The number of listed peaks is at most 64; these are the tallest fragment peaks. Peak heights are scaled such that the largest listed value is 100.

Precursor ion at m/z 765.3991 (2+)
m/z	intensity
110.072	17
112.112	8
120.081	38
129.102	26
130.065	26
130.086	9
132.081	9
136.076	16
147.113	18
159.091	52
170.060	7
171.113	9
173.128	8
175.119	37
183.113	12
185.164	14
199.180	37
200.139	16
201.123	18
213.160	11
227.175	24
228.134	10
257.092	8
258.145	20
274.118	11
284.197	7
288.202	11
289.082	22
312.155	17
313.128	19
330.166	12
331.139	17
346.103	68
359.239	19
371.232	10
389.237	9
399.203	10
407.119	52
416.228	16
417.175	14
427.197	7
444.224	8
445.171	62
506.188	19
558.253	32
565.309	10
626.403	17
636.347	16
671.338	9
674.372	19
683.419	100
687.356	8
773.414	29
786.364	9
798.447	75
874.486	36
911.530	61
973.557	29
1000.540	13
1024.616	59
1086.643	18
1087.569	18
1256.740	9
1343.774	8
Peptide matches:
#1 LSELSNLHAYNLR (confidence 90%)
PTMs: none | Formula: C67H108N20O21 | Precursor error: -10.5 ppm | Share of listed intensity explained: 16% | Bond coverage: 9 of 12 | Protein: Hemoglobin alpha, subunit D (HBAD, A0A674HCY7) | Location: 80-92 | Termini: one end was not made by the enzyme
Peaks accounted for:
110.07 → immonium H
136.08 → immonium Y
173.13 → a2
175.12 → y1
183.11 → b2-H2O
201.12 → b2
288.20 → y2
312.16 → b3-H2O
330.17 → b3
565.31 → y4
636.35 → y5
773.41 → y6
1000.54 → y8
1087.57 → y9

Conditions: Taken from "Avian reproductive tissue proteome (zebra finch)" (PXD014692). The material is from Taeniopygia guttata. The sample: run type: fraction series; extract: RIPA buffer protein extract, SDS-PAGE in-gel tryptic digest. Digest: trypsin. Mass spectrometer Q Exactive, fragmentation HCD.